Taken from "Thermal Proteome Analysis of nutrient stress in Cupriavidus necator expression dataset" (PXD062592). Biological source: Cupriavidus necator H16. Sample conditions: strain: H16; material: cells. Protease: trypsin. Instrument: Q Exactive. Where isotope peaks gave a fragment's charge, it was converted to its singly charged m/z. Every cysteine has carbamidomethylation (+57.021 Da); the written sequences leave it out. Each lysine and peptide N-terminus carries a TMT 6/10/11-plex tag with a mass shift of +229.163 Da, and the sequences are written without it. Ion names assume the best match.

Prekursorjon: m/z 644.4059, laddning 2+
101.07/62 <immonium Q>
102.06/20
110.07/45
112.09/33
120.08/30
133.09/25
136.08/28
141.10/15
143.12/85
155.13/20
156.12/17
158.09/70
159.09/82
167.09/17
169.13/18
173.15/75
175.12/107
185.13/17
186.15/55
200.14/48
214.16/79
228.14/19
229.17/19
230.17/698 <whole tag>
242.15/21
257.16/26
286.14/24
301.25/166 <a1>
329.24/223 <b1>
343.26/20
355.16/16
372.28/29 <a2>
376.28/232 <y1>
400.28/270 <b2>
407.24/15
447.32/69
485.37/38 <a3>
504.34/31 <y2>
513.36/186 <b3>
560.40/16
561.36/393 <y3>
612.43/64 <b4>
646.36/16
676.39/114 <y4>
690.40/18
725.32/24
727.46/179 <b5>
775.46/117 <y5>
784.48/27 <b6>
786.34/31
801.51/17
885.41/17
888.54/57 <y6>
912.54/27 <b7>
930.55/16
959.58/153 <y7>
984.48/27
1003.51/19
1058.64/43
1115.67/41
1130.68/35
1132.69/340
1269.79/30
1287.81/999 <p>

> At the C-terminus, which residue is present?
It is lysine (K).

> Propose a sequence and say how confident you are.
VAIVDGQK
Confidence in the match: very strong

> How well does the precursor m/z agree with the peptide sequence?
The m/z calculates to 644.4055, so the error is +0.7 ppm.

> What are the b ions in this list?
b1, b2, b3, b4, b5, b6 and b7.